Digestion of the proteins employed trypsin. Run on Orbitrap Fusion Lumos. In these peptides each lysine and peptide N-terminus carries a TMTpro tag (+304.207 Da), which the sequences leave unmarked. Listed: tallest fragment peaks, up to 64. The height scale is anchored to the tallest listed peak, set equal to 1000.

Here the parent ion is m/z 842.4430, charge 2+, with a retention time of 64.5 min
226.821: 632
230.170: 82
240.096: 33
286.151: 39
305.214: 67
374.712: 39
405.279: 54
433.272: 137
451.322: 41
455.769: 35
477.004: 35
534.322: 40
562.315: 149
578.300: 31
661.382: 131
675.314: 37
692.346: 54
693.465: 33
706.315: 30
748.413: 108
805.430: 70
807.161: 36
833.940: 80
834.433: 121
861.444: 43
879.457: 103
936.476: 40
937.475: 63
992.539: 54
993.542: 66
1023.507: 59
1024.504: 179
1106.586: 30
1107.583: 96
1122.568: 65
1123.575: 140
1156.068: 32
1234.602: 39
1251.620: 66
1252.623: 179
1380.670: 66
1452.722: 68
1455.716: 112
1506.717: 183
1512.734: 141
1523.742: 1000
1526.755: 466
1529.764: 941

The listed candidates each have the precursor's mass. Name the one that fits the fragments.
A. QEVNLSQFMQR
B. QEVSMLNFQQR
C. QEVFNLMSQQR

Best fit: B

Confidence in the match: 0.99
Assignments: 562.315 is b2, 433.272 is b1, 661.382 is b3, 748.413 is b4, 879.457 is b5, 833.940 is precursor-NH3++, 805.430 is y6, 305.214 is whole tag, 1251.620 is y10, 993.542 is b6 M+1, 1122.568 is y9, 1023.507 is y8, 405.279 is a1, 992.539 is b6, 692.346 is y5, 861.444 is b5-H2O, 534.322 is a2, 936.476 is y7, 286.151 is y2-NH3, 1234.602 is y10-NH3, 675.314 is y5-NH3, 578.300 is y4, 1106.586 is b7